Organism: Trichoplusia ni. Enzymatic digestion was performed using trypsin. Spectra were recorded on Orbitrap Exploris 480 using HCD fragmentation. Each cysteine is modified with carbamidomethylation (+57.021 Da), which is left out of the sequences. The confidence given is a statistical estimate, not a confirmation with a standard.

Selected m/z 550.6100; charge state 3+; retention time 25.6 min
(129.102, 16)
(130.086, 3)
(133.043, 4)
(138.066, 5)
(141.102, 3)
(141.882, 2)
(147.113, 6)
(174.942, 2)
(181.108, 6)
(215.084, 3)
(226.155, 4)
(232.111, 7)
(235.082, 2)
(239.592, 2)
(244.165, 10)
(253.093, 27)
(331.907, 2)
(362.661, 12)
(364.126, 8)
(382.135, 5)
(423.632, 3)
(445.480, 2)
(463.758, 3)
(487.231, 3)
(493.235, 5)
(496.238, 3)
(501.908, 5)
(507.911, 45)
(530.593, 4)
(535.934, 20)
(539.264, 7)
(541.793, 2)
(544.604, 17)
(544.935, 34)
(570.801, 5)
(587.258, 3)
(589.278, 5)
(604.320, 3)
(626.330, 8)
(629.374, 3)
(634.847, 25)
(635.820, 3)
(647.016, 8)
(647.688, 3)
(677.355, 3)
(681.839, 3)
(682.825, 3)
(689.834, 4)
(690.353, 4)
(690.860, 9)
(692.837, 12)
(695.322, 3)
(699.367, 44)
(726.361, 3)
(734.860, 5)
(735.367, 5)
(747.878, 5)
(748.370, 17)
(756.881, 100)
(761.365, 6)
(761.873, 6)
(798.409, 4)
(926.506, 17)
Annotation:
129.102: y1-H2O+
130.086: y1-NH3+
147.113: y1+
226.155: y2-H2O+
235.082: b2-H2O+
244.165: y2+
253.093: b2+
362.661: b5++
364.126: b3-H2O+
382.135: b3+
463.758: y8++
544.604: p-H2O+++
544.935: p-NH3+++
587.258: int DEWR
589.278: b9++
626.330: y10-NH3++
629.374: y5+
634.847: y10++
690.860: y11-NH3++
695.322: b11-NH3++
699.367: y11++
747.878: y12-H2O++
748.370: y12-NH3++
756.881: y12++
926.506: y8+
Best candidate: HDEWRPAERQTPK (confidence 99%)
Share of listed intensity explained: 65% | Bonds covered: 8 of 12 | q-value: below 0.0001 | Taxon: Trichoplusia ni | Observed mass: 1648.808 Da